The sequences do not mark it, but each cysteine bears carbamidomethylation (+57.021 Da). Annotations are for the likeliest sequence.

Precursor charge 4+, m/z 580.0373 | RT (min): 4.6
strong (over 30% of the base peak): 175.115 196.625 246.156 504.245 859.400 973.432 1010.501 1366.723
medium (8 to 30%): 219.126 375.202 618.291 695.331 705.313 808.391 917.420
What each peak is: 246.156 (y2); 375.202 (y3); 504.245 (y4); 618.291 (y5); 705.313 (y6); 859.400 (y8); 973.432 (y10)
Matches:
  AAIHKETQSIQHGGPGSNEEAR (prob. 0.90)
Molecular formula: C95H153N33O35
Theoretical neutral mass: 2316.1207 Da
Species: Sordaria macrospora
Order not shown by the fragments: A1-H12, P15-G16, A21-R22

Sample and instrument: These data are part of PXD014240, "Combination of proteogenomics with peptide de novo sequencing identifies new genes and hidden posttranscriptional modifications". The sample comes from Sordaria macrospora. Recorded for this sample: strain: R19027 (wild type); genotype: wild type; genome: PRJNA391581; material: mycelium; time: 7 days; medium: BMM liquid medium; method: trypsin digestion, pH 8. The digestion used trypsin.